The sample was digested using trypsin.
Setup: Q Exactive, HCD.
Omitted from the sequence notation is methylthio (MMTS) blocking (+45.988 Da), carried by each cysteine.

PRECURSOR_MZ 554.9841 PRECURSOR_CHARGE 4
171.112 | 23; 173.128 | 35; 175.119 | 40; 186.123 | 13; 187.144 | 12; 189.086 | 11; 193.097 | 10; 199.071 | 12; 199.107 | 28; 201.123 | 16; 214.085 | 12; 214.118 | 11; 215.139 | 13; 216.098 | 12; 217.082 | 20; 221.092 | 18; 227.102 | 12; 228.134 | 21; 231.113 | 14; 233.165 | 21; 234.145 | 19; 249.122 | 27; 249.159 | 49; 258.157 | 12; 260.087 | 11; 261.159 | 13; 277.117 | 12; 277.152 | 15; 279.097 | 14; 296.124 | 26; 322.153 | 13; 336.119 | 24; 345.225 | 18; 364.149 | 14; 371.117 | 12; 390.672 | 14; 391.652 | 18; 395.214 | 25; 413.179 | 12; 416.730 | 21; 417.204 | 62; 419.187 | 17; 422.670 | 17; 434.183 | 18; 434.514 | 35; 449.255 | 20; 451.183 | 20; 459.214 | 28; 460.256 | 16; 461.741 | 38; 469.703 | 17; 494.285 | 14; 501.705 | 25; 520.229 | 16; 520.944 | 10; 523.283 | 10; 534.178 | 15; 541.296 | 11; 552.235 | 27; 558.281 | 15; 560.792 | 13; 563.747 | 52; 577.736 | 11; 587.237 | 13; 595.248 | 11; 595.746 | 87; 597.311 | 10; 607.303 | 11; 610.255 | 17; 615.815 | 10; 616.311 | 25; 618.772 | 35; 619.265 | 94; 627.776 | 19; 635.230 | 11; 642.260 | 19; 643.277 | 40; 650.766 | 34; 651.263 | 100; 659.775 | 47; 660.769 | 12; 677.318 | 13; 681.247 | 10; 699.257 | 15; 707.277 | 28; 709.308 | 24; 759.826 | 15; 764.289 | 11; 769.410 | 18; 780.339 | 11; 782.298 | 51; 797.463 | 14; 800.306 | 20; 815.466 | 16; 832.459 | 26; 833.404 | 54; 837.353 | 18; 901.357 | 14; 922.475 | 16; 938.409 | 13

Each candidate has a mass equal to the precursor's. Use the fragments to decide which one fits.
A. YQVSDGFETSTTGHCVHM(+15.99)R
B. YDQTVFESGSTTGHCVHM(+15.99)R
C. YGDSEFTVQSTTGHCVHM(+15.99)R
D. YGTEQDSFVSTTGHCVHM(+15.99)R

Candidate C: YGDSEFTVQSTTGHCVHM(+15.99)R. Matches (b and y ions) = 11 for A, 12 for B, 18 for C and 12 for D.

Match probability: 0.99
Peak assignments: 175.119 = y1 | 193.097 = a2 | 221.092 = b2 | 258.157 = y2-CH4SO | 260.087 = int GDS | 322.153 = y2 | 336.119 = b3 | 364.149 = int SEF | 390.672 = y6-CH4SO 2+ | 395.214 = y3-CH4SO | 422.670 = y6 2+ | 451.183 = y7 2+ | 459.214 = y3 | 469.703 = y8-CH4SO 2+ | 494.285 = y4-CH4SO | 501.705 = y8 2+ | 520.229 = y9-CH4SO 2+ | 534.178 = b5-H2O | 552.235 = y9 2+ | 558.281 = y4 | 563.747 = y10-CH4SO 2+ | 587.237 = y10-NH3 2+ | 595.746 = y10 2+ | 627.776 = y11-CH4SO 2+ | 643.277 = y5-CH4SO | 650.766 = y11-H2O 2+ | 651.263 = y11-NH3 2+ | 659.775 = y11 2+ | 681.247 = b6-H2O | 699.257 = b6 | 707.277 = y5 | 709.308 = y12 2+ | 759.826 = y13 2+ | 780.339 = y6-CH4SO | 782.298 = b7-H2O | 800.306 = b7 | 901.357 = y7 | 938.409 = y8-CH4SO